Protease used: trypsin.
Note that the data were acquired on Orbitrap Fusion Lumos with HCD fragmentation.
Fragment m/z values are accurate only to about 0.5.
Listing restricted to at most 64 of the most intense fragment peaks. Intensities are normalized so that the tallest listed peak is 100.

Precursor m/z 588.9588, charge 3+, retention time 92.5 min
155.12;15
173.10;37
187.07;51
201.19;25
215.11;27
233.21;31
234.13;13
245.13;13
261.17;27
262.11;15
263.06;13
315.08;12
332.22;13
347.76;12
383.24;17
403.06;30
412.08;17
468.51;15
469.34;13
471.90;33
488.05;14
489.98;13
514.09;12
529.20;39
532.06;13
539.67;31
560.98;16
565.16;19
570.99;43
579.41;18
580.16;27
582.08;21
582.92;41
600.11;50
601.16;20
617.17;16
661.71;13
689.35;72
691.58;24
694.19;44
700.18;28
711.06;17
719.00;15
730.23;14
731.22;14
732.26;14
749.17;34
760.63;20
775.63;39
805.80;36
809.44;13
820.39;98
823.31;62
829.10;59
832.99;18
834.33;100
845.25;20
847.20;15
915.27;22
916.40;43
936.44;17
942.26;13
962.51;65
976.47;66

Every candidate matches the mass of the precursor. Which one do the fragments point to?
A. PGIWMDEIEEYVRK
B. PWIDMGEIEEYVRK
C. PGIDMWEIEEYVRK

C = PGIDMWEIEEYVRK.

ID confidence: very high
Peak identities:
* 155.12 = b2+
* 347.76 = y5++
* 383.24 = b4+
* 468.51 = y7++
* 471.90 = b8++
* 514.09 = b5+
* 565.16 = y4+
* 582.92 = precursor-H2O+++
* 691.58 = y10++
* 694.19 = y5+
* 700.18 = b6+
* 749.17 = y11++
* 805.80 = y12++
* 823.31 = y6+
* 829.10 = b7+
* 834.33 = y13++
* 936.44 = y7+
* 942.26 = b8+